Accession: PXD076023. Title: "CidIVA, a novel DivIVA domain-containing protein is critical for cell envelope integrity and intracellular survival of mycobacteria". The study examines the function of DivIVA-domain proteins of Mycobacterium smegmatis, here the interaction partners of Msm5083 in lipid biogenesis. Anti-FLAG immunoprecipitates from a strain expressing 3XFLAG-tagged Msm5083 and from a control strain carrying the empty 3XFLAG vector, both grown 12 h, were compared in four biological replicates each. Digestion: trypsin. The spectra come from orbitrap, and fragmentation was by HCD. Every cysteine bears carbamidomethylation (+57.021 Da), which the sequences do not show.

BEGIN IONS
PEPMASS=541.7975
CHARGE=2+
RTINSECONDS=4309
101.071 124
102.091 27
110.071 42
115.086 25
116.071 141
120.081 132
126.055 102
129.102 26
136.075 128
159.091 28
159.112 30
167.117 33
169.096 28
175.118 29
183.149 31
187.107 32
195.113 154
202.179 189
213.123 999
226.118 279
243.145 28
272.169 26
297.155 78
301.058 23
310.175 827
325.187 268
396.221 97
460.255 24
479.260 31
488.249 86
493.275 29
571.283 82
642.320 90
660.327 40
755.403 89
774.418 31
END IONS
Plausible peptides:
  APQVYTIPPP (99%)
Mods: none
Chemical formula: C52H79N11O14
Monoisotopic mass: 1081.5808 Da
Precursor mass error: -0.3 ppm
Bond coverage: 7 of 9
Specificity: one end was not made by the enzyme
Labelled peaks: {"116.071": "y1", "213.123": "y2", "310.175": "y3", "169.096": "b2", "297.155": "b3", "396.221": "b4", "660.327": "b6", "195.113": "y2-18", "642.320": "b6-18", "755.403": "b7-18", "226.118": "internal-PQ", "325.187": "internal-PQV", "488.249": "internal-PQVY", "101.071": "immonium Q", "136.075": "immonium Y"}